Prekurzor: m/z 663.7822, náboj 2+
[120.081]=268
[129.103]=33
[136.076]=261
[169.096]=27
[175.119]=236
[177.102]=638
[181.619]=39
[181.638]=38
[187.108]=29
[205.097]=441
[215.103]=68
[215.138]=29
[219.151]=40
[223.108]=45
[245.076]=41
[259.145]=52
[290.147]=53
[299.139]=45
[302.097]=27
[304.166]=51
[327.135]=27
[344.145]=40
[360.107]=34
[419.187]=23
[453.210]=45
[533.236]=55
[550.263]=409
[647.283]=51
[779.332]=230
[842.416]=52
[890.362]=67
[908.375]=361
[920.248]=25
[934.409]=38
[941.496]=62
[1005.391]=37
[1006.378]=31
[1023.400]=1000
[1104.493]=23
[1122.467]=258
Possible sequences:
* GFVDEDNPYDR	0.99
Formula: C57H79N15O22 | Calculated mass: 1325.5524 Da | Mass error: -1.9 ppm | Matched intensity: 88% | Backbone bonds with an ion: 8 of 10 | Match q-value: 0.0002 | Specificity: one end was not made by the enzyme
Fragment assignments: 1023.400 [y8], 177.102 [a2], 205.097 [b2], 550.263 [y4], 908.375 [y7], 120.081 [immonium F], 136.076 [immonium Y], 1122.467 [y9], 175.119 [y1], 779.332 [y6], 215.103 [internal-VD], 890.362 [y7-H2O], 533.236 [y4-NH3], 290.147 [y2], 647.283 [y5-NH3], 304.166 [b3], 453.210 [y3], 245.076 [internal-DE], 344.145 [internal-VDE], 1005.391 [y8-H2O], 360.107 [internal-DED], 1006.378 [y8-NH3], 187.108 [internal-VD-CO]

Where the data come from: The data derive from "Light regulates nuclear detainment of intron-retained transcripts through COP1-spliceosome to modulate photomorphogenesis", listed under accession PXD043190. Species of origin: Arabidopsis thaliana. The protease here was trypsin. Recorded with HCD fragmentation (instrument: Orbitrap Fusion).